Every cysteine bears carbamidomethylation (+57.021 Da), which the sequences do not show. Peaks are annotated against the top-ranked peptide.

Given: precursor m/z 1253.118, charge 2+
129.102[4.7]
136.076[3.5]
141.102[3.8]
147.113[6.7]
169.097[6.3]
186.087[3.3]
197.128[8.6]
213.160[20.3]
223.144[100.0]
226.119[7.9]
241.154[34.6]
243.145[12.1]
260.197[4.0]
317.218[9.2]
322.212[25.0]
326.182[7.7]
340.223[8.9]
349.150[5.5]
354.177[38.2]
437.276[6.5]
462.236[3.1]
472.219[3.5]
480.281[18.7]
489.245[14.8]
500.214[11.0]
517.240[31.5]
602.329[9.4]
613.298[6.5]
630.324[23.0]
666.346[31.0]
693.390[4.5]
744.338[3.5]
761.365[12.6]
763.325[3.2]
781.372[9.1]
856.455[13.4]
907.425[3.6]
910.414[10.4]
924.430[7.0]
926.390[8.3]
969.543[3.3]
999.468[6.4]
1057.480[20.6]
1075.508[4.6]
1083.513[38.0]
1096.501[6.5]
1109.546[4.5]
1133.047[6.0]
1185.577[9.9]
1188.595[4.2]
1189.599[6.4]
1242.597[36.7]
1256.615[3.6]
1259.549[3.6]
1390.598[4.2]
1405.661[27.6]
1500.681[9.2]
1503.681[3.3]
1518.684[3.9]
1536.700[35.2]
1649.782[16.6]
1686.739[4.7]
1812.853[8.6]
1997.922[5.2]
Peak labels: 147.11 [y1 +K], 260.20 [y2 +I], 317.22 [y3 +G], 480.28 [y4 +Y], 666.35 [y6 +GE], 781.37 [y7 +D], 910.41 [y8 +E], 1057.48 [y9 +F], 1185.58 [y10 +K], 1242.60 [y11 +G], 1405.66 [y12 +Y], 1536.70 [y13 +M], 1649.78 [y14 +I], 1812.85 [y15 +Y], 1997.92 [y17 +GQ], 999.47 [y17++], 1083.51 [y19++ +PA], 1133.05 [y20++ +V], 241.15 [b2 +(+26.02)-IT], 340.22 [b3 +V], 437.28 [b4 +P], 693.39 [b7 +AGQ], 856.46 [b8 +Y], 969.54 [b9 +I], 129.10 [y1-H2O], 1518.68 [y13-H2O], 223.14 [b2-H2O], 322.21 [b3-H2O], 213.16 [a2], 141.10 [internal PA-CO], 169.10 [internal PA], 186.09 [internal GQ], 197.13 [internal VP], 226.12 [internal PAG], 349.15 [internal GQY], 354.18 [internal PAGQ], 462.24 [internal GQYI], 517.24 [internal PAGQY], 630.32 [internal PAGQYI], 136.08 [Y immonium]
Potential peptides:
* (+26.02)-ITVPAGQYIMYGKFEDGEYGIK (strong, 85%)
Modified residues: an acetaldehyde adduct on the N-terminus
Observed mass: 2504.221 Da
Order not fixed by the main ion series: I1-T2, G6-Q7, G17-E18

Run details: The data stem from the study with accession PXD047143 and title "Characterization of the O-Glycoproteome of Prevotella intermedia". The sample was obtained from Prevotella intermedia ATCC 25611 = DSM 20706. Protein digestion was performed with trypsin. The spectra were recorded on Orbitrap Fusion Lumos.